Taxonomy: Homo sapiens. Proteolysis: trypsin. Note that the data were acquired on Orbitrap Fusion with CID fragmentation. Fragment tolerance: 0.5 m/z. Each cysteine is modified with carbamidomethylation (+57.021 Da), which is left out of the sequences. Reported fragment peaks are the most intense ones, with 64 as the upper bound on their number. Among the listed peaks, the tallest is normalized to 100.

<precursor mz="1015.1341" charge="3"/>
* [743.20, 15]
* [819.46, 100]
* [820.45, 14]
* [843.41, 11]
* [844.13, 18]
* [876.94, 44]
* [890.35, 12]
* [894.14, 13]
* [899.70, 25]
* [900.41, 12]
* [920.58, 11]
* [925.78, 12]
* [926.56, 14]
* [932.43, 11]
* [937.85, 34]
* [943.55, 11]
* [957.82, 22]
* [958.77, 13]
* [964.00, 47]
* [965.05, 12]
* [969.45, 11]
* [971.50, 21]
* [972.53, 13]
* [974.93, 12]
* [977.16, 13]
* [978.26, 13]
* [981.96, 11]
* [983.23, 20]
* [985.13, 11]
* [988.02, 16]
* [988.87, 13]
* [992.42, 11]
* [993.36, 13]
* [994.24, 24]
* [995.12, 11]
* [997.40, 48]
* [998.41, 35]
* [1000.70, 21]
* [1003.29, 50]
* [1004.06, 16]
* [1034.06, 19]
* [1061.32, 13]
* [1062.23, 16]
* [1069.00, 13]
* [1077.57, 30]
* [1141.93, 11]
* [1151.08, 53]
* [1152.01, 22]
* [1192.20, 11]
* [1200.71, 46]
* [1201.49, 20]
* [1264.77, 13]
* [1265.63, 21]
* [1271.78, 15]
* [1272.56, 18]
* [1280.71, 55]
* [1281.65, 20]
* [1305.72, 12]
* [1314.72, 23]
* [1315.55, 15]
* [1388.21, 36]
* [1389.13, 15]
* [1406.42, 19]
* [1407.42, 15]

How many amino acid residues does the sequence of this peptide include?
Its length is 25 residues.

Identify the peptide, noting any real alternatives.
1. MTNHCVFSANEDHETIR[Label:13C(6)15N(4)]NYAQVFNK[Label:13C(6)15N(2)] | 99%

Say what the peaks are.
743.20 is b6, 819.46 is y13^2+, 876.94 is y14^2+ or b22^3+, 890.35 is b7, 937.85 is y23^3+, 964.00 is b24^3+, 1034.06 is y17^2+, 1077.57 is y18^2+, 1151.08 is y19^2+, 1200.71 is y20^2+, 1280.71 is y21^2+, 1314.72 is b22^2+, 1388.21 is b23^2+, 1406.42 is y23^2+ or b12

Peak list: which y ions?
y13, y17, y18, y19, y20, y21 and y23.

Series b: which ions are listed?
b6, b7, b22, b23 and b24.

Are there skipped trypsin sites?
The peptide contains none.